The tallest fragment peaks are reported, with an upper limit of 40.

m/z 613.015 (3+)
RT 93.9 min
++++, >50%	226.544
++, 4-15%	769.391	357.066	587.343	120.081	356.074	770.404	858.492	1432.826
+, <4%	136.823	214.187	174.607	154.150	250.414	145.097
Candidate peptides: {"VIRGDGNGPLSALLDALR": "60%", "other": "40%"}
Precursor neutral mass: 1836.023 Da
Peak assignments:
587.34: y5
769.39: b8
858.49: y8

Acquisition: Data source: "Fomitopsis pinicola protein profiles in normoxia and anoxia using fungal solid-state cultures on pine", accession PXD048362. The sample was prepared from Fomitopsis pinicola. The proteins were cleaved with trypsin. Source instrument: Orbitrap Exploris 480.